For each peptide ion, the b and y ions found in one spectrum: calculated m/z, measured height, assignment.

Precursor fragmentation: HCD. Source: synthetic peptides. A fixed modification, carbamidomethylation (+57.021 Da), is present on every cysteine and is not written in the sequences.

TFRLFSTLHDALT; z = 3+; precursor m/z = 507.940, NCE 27
120.066	46	y1
203.116	1	b3++
233.150	1	y2
249.123	1	b2
259.658	1	b4++
333.192	1	b5++
376.708	1	b6++
405.224	1	b3
419.214	1	y4
427.232	1	b7++
429.222	1	y8++
483.774	1	b8++
518.309	1	b4
552.303	7	b9++
556.273	1	y5
559.298	1	y10++
609.817	52	b10++
637.349	1	y11++
645.336	100	b11++
665.377	2	b5
669.357	1	y6
701.878	20	b12++
710.883	2	y12++
752.409	1	b6
770.404	1	y7
853.457	2	b7
857.436	1	y8
966.541	4	b8
1103.600	1	b9
1289.664	1	b11

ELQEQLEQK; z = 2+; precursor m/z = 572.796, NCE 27
147.113	46	y1
243.134	27	b2
275.171	25	y2
371.193	19	b3
404.214	32	y3
451.733	49	y7++
517.298	49	y4
645.357	34	y5
741.378	14	b6
774.399	100	y6
902.458	46	y7

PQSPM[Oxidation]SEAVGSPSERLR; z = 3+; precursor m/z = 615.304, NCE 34
175.119	13	y1
222.656	3	y3++
226.119	100	b2
288.203	4	y2
313.151	53	b3
379.219	6	y6++
422.735	2	y7++
444.304	7	y3
451.246	11	y8++
500.780	8	y9++
536.299	27	y10++
557.239	2	b5
600.820	11	y11++
644.336	34	y12++
660.379	1	y5
717.854	12	y13++
757.432	8	y6
766.380	64	y14++
773.313	3	b7
809.896	81	y15++
844.351	2	b8
844.464	2	y7
873.926	17	y16++
901.485	11	y8
1000.553	2	y9
1071.591	2	y10
1287.665	1	y12

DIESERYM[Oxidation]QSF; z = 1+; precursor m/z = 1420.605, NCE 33
229.118	26	b2
358.161	27	b3
445.193	12	b4
528.212	17	y4
574.235	13	b5
730.337	100	b6
847.377	33	y6
976.419	18	y7
1063.451	27	y8
1305.578	45	y10

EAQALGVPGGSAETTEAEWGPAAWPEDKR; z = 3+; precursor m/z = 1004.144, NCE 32
175.119	12	y1
201.087	5	b2
303.214	44	y2
329.146	21	b3
400.183	19	b4
418.241	5	y3
513.267	7	b5
547.283	2	y4
563.786	1	y10++
570.288	13	b6
644.336	50	y5
656.825	1	y11++
669.357	9	b7
830.416	21	y6
922.434	2	y16++
972.490	2	y8
986.955	1	y17++
1022.474	1	y18++
1069.542	17	y9
1094.501	2	y20++
1123.011	3	y21++
1126.564	31	y10
1171.538	100	y22++
1221.072	4	y23++
1249.583	12	y24++
1306.125	4	y25++
1312.643	17	y11
1341.643	2	y26++
1441.686	10	y12
1512.723	12	y13
1641.766	4	y14
1742.813	3	y15
1843.861	4	y16
1972.904	1	y17

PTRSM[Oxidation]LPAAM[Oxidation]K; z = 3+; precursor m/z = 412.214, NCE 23
147.113	7	y1
178.108	1	b3++
199.108	1	b2
221.624	1	b4++
267.141	49	y5++
294.148	4	y2
295.142	49	b5++
323.683	2	y6++
351.684	64	b6++
355.209	2	b3
365.185	6	y3
400.210	8	b7++
435.729	10	b8++
436.222	18	y4
442.241	1	b4
471.247	19	b9++
518.768	13	y9++
533.275	100	y5
544.765	6	b10++
569.291	67	y10++
589.276	24	b5
646.359	3	y6
702.360	23	b6
870.450	1	b8
941.487	2	b9

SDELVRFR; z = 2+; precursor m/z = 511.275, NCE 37
175.119	26	y1
203.066	37	b2
289.182	4	y4++
322.187	15	y2
332.109	34	b3
345.724	28	y5++
410.245	100	y6++
445.193	7	b4
467.759	8	y7++
478.288	3	y3
544.261	1	b5
577.357	5	y4
690.441	2	y5
700.362	8	b6
847.431	2	b7
934.510	1	y7

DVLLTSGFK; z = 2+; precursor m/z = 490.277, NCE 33
147.113	32	y1
215.103	81	b2
294.181	16	y2
328.187	26	b3
351.203	19	y3
383.229	2	y7++
438.235	31	y4
441.271	1	b4
539.282	83	y5
542.318	2	b5
652.366	75	y6
686.372	1	b7
765.451	100	y7
833.440	2	b8

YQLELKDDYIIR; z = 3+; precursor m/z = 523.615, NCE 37
175.119	26	y1
288.203	17	y2
292.129	30	b2
401.287	19	y3
405.213	4	b3
461.753	26	y7++
518.295	17	y8++
564.350	51	y4
582.817	5	y9++
639.359	10	y10++
679.377	37	y5
703.388	2	y11++
794.404	100	y6
922.499	48	y7
1035.583	24	y8
1164.626	10	y9

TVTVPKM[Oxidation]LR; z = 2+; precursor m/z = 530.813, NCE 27
175.119	13	y1
201.123	52	b2
288.203	3	y2
302.171	35	b3
330.697	23	y5++
380.231	10	y6++
401.239	6	b4
430.755	57	y7++
435.238	4	y3
480.289	6	y8++
660.386	100	y5
860.502	47	y7

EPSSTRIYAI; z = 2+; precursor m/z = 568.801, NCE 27
132.102	98	y1
203.139	100	y2
227.103	4	b2
314.135	1	b3
366.202	14	y3
455.753	2	y8++
467.735	2	b8++
479.286	3	y4
503.254	4	b9++
504.280	32	y9++
635.388	20	y5
658.315	2	b6
736.435	26	y6
771.400	4	b7
823.467	23	y7
910.499	62	y8
934.463	8	b8
1005.500	9	b9
1007.552	5	y9

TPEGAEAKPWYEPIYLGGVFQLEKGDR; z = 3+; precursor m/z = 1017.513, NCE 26
159.092	6	imm. W
175.119	34	y1
199.108	13	b2
347.167	26	y3
456.209	7	b5
475.262	26	y4
496.762	25	y8++
546.296	15	y9++
574.807	21	y10++
585.251	11	b6
603.317	39	y11++
604.305	31	y5
659.859	24	y12++
717.389	33	y6
728.841	13	b13++
741.391	26	y13++
845.448	27	y7
846.459	83	y15++
881.436	11	b9
980.478	10	b18++
992.512	70	y17++
992.516	70	y8
1091.584	17	y9
1134.078	41	y19++
1148.606	33	y10
1205.627	100	y11
1288.639	14	b23++
1298.166	28	y22++
1318.711	35	y12
1359.622	20	b12
1481.775	35	y13
1691.911	17	y15

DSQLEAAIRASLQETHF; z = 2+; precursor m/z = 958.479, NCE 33
166.086	4	y1
203.066	4	b2
303.145	100	y2
331.125	22	b3
404.193	31	y3
444.209	14	b4
533.235	10	y4
573.251	8	b5
628.336	1	b12++
644.289	9	b6
661.294	6	y5
672.357	8	y12++
715.326	7	b7
736.878	3	y13++
774.378	3	y6
793.420	5	y14++
828.410	3	b8
857.450	3	y15++
861.410	4	y7
875.940	12	b16++
900.966	13	y16++
932.447	5	y8
984.511	7	b9
1055.548	3	b10
1088.548	7	y9
1142.580	6	b11
1201.632	4	y10
1255.664	9	b12
1272.670	5	y11
1343.707	7	y12
1383.723	6	b13
1472.749	5	y13
1512.765	6	b14
1585.833	5	y14
1613.813	5	b15

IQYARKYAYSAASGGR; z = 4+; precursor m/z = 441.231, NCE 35
145.085	1	y3++
175.119	43	y1
188.601	8	y4++
224.119	2	y5++
232.140	10	y2
242.150	24	b2
254.154	2	b6+++
289.162	49	y3
376.194	100	y4
405.213	3	b3
439.231	1	b11+++
447.231	35	y5
462.259	2	b7++
476.250	3	b4
497.777	2	b8++
518.268	9	y6
605.300	7	y7
622.825	2	b10++
632.352	2	b5
658.343	9	b11++
923.510	1	b7
994.547	2	b8